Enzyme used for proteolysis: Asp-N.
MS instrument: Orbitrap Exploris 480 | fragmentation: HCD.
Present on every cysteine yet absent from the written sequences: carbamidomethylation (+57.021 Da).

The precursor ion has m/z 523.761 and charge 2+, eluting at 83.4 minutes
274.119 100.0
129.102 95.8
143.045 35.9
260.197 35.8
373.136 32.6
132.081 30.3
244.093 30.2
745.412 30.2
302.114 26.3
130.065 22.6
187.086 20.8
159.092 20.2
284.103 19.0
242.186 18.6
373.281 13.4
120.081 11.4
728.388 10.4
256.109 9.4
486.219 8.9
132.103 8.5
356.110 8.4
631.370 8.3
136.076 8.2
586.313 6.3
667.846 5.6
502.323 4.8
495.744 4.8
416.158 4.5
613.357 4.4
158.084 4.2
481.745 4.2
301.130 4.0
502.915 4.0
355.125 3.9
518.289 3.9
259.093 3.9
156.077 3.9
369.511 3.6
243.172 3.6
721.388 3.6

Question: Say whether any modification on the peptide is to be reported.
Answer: Negative.

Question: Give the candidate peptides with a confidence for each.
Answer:
#1 DWNEELKL 99%

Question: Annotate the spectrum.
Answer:
- y1, 132.103
- y2, 260.197
- y3, 373.281
- y4, 502.323
- y5, 631.370
- y6, 745.412
- b2, 302.114
- b3, 416.158
- y2-H2O, 242.186
- y2-NH3, 243.172
- y5-H2O, 613.357
- y6-NH3, 728.388
- b2-H2O, 284.103
- a2, 274.119
- int NE, 244.093
- int EE, 259.093
- int WN, 301.130
- int NEE-H2O, 355.125
- int NEE, 373.136
- int NEEL, 486.219
- imm W, 159.092

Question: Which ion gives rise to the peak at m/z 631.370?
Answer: The signal at m/z 631.370 corresponds to y5, namely the last 5 residues (EELKL), charge 1+.